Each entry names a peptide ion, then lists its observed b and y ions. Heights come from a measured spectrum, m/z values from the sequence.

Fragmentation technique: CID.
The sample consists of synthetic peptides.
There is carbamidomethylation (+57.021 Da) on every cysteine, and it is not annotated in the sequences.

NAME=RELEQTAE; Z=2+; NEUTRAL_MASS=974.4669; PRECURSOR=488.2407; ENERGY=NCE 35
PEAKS
828.421: 100 = b7
414.714: 48 = b7^2
757.384: 26 = b6
148.060: 24 = y1
656.336: 23 = b5
320.145: 16 = y3
219.098: 13 = y2
448.204: 9 = y4
528.278: 8 = b4
379.196: 7 = b6^2
399.235: 4 = b3
577.246: 3 = y5
286.151: 2 = b2

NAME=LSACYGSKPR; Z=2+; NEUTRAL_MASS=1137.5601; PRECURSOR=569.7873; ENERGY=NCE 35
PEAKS
469.729: 100 = y8^2
513.245: 93 = y9^2
544.320: 78 = y5
707.383: 68 = y6
867.403: 45 = b8
434.205: 33 = b8^2
272.172: 32 = y2
938.451: 25 = y8
487.299: 17 = y4
400.267: 12 = y3
432.191: 7 = b4
175.119: 5 = y1
201.123: 5 = b2
354.195: 5 = y6^2
482.731: 5 = b9^2
595.254: 5 = b5
1025.483: 5 = y9
739.308: 3 = b7
964.456: 3 = b9

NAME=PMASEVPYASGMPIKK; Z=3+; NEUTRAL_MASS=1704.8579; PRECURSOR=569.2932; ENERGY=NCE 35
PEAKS
739.390: 100 = y14^2
804.910: 30 = y15^2
546.299: 25 = y10^2
615.281: 22 = b6
760.439: 22 = y7
703.871: 18 = y13^2
831.476: 13 = y8
485.345: 11 = y4
1091.592: 11 = y10
673.407: 10 = y6
616.385: 9 = y5
595.834: 8 = y11^2
229.101: 7 = b2
516.212: 7 = b5
875.397: 7 = b8
416.241: 6 = y8^2
380.723: 5 = y7^2
660.355: 5 = y12^2
712.333: 5 = b7
387.170: 4 = b4
994.539: 4 = y9
300.138: 3 = b3
946.434: 3 = b9
1090.487: 2 = b11
275.208: 1 = y2
497.773: 1 = y9^2

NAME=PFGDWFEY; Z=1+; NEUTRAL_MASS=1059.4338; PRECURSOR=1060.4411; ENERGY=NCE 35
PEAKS
879.367: 100 = b7
750.325: 55 = b6
417.177: 42 = b4
603.256: 34 = b5
816.320: 8 = y6
644.271: 6 = y4
458.192: 4 = y3
963.388: 3 = y7
302.150: 2 = b3
311.124: 1 = y2

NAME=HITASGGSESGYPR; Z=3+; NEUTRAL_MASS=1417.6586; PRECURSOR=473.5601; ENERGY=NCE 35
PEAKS
464.212: 100 = b10^2
492.257: 49 = y4
455.207: 38 = y9^2
579.289: 34 = y5
574.254: 30 = b12^2
420.696: 18 = b9^2
272.172: 16 = y2
435.235: 11 = y3
624.310: 9 = b7
290.148: 8 = y5^2
356.175: 8 = b8^2
354.669: 5 = y6^2
398.185: 5 = y7^2
708.331: 5 = y6
711.342: 5 = b8
136.589: 4 = y2^2
312.659: 4 = b7^2
840.385: 4 = b9
251.150: 3 = b2
423.235: 3 = b4
510.267: 3 = b5
567.289: 3 = b6
175.119: 1 = y1
426.696: 1 = y8^2
498.723: 1 = y10^2
622.781: 1 = b13^2

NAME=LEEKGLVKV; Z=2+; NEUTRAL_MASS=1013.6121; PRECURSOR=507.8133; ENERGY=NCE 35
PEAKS
769.445: 100 = b7
458.334: 87 = y4
772.493: 48 = y7
449.274: 46 = b8^2
386.750: 33 = y7^2
243.134: 31 = b2
246.181: 24 = y2
451.271: 17 = y8^2
670.377: 16 = b6
643.450: 13 = y6
515.355: 11 = y5
385.226: 10 = b7^2
372.177: 9 = b3
897.540: 8 = b8
901.535: 8 = y8
345.250: 7 = y3
229.670: 4 = y4^2
258.181: 2 = y5^2
500.271: 2 = b4
557.293: 2 = b5

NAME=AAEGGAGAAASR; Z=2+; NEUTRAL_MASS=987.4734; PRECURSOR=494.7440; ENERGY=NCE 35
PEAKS
532.284: 100 = y6
717.364: 62 = y9
423.707: 60 = y10^2
404.225: 57 = y4
457.204: 46 = b6
333.188: 33 = y3
475.262: 29 = y5
660.342: 27 = y8
603.321: 24 = y7
585.263: 21 = b8
459.225: 19 = y11^2
656.300: 19 = b9
846.406: 13 = y10
272.124: 10 = b3
386.167: 10 = b5
514.226: 10 = b7
329.146: 8 = b4
143.081: 3 = b2
359.186: 3 = y9^2

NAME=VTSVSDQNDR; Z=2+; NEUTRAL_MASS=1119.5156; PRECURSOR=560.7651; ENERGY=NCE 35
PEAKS
734.306: 100 = y6
920.407: 57 = y8
647.274: 37 = y5
460.707: 20 = y8^2
201.123: 15 = b2
511.231: 14 = y9^2
404.189: 12 = y3
387.224: 11 = b4
833.375: 11 = y7
532.247: 10 = y4
474.256: 9 = b5
717.341: 7 = b7
367.657: 6 = y6^2
946.411: 6 = b9
175.119: 4 = y1
288.155: 4 = b3
290.146: 2 = y2
324.141: 2 = y5^2
417.191: 2 = y7^2
589.283: 2 = b6
1021.454: 2 = y9